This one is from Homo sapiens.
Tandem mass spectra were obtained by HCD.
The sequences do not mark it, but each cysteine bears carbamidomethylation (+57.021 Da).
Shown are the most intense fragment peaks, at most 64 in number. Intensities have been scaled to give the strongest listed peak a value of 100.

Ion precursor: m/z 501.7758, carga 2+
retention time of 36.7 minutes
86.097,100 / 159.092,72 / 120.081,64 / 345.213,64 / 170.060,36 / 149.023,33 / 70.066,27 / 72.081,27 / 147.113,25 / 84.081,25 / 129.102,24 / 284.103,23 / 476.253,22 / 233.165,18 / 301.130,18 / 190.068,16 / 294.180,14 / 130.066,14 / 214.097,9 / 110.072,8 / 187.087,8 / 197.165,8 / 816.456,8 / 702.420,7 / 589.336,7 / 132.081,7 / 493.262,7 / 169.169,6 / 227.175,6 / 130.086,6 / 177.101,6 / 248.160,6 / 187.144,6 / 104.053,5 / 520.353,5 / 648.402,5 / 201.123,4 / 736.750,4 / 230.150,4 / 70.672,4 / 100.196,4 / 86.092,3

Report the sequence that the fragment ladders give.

The uncharged mass of the precursor at m/z 501.7758 (2+) is 1001.537 Da.

y series, read from the C-terminus, starting from water plus a proton (19.018):
y1 147.113: +128.095 = K
y2 248.160: +101.047 = T
y3 345.213: +97.053 = P
y4 476.253: +131.040 = M
y5 589.336: +113.083 = L/I
y6 702.420: +113.084 = L/I
y7 816.456: +114.036 = N
Difference between MH+ and the last y ion: 186.09 = W

This spectrum was matched to WNLLMPTK, which has a computed mass of 1001.537 Da. These steps cannot tell L from I.

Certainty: confident, 99%
Assignments: {"86.097": "Imm-L/I", "159.092": "Imm-W", "345.213": "y3", "70.066": "Imm-P", "147.113": "y1", "84.081": "Imm-K-17", "129.102": "y1-18", "284.103": "b2-17", "476.253": "y4", "301.130": "b2", "816.456": "y7", "702.420": "y6", "589.336": "y5", "493.262": "p-17^2+", "227.175": "int(LL)", "130.086": "y1-17", "248.160": "y2", "104.053": "Imm-M", "230.150": "y2-18"}